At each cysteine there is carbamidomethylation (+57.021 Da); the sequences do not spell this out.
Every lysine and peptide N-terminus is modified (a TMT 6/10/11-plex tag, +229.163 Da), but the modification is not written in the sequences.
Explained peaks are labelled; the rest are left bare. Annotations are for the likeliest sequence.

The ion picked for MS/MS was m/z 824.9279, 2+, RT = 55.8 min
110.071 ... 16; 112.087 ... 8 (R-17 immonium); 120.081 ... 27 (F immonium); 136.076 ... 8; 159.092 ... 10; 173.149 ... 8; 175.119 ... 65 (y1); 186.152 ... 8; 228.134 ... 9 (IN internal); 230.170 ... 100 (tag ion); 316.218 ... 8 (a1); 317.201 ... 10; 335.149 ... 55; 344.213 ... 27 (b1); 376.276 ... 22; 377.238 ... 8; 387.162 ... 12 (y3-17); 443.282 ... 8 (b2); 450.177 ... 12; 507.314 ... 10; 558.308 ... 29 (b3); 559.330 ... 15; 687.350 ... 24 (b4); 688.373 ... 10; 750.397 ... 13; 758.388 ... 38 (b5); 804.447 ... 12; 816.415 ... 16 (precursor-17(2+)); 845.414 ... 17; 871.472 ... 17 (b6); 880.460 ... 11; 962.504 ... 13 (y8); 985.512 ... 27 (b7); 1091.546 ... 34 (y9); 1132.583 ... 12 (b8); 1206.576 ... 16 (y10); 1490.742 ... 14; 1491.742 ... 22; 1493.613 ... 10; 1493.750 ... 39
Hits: {"NVDEAINFINDR": 0.99}
Theoretical neutral mass: 1647.8419 Da; Error: -0.4 ppm; Intensity explained: 60%; Backbone bonds with an ion: 9 of 11; Residues the ladder does not order: I9-D11

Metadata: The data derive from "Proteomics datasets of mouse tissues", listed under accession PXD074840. Sample species: Mus musculus. Sample details: strain: C57BL/6N; sex: male and female mixed in TMT set. Digested with trypsin. Instrument: Orbitrap Exploris 240, HCD.